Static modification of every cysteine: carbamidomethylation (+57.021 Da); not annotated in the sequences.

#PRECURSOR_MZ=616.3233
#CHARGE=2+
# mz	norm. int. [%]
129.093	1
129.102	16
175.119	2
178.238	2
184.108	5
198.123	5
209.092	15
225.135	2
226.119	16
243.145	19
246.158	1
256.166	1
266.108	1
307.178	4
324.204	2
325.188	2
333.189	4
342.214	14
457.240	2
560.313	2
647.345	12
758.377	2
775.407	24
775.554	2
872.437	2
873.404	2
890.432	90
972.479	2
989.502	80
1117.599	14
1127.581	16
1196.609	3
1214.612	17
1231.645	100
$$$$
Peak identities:
175.119 y1
246.158 y2
333.189 y3
560.313 y5
647.345 y6
775.407 y7
890.432 y8
989.502 y9
1117.599 y10
243.145 b2
342.214 b3
457.240 b4
758.377 y7-NH3
873.404 y8-NH3
972.479 y9-NH3
225.135 b2-H2O
226.119 b2-NH3
324.204 b3-H2O
325.188 b3-NH3
1231.645 p
Sequence: NKVDQSNLSAR
Confidence: 99%
Mods: none; Calculated mass: 1230.6317 Da; Precursor error: +0.3 ppm; Matched intensity: 81%; Cleavages seen: 9 of 10; Neutral mass: 1230.632 Da

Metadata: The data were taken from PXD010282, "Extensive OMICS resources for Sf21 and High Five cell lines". Species listed for the study: Spodoptera frugiperda and Trichoplusia ni. Sample conditions: strain: High Five; material: cells; extract: tryptic peptides, high pH reversed-phase prefractionated; method: MaxQuant Andromeda peak list, HCD FTMS. Proteolysis was carried out with trypsin. The software merged each recognised isotope cluster into one peak at charge 1.